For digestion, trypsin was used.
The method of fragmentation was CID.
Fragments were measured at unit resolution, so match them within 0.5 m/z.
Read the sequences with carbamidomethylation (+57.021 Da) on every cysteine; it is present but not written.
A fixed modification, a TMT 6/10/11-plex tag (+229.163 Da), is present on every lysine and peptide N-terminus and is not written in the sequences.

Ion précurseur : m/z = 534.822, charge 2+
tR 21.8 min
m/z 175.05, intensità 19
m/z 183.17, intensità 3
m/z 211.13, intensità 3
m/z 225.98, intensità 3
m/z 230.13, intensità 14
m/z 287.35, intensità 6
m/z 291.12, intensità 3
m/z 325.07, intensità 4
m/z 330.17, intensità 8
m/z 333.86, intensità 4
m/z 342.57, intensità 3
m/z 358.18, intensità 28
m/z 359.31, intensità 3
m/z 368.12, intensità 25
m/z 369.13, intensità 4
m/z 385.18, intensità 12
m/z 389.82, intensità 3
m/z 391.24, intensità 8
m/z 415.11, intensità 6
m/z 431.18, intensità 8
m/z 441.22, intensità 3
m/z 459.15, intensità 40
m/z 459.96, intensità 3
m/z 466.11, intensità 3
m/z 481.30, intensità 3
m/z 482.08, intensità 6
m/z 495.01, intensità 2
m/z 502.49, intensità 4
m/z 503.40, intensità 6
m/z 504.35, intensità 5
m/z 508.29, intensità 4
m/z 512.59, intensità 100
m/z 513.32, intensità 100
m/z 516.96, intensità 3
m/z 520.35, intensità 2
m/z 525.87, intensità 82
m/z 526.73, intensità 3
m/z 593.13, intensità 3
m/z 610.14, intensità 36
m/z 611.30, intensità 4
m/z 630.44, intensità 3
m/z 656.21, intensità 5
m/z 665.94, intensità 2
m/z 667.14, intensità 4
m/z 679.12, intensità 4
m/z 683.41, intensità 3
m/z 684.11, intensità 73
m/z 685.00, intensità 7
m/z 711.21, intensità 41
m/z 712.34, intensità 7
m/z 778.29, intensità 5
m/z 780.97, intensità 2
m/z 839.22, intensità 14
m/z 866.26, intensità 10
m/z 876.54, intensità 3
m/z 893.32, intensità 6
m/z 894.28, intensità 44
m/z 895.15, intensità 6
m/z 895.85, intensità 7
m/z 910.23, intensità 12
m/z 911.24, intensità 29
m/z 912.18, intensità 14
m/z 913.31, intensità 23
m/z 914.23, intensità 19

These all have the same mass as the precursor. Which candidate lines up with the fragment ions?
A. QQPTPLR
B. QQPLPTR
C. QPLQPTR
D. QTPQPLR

Candidate D.

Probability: 0.99
Interpreted peaks:
175.05: y1
330.17: a1
358.18: b1
359.31: b1 iso1
368.12: y3-NH3
369.13: y3-NH3 iso1
385.18: y3
431.18: a2
441.22: b2-H2O
459.15: b2
459.96: b2 iso1
513.32: y4
525.87: precursor-H2O^2+
610.14: y5
611.30: y5 iso1
667.14: b4-NH3
684.11: b4
685.00: b4 iso1
711.21: y6
712.34: y6 iso1
876.54: b6-H2O
894.28: b6
895.15: b6 iso1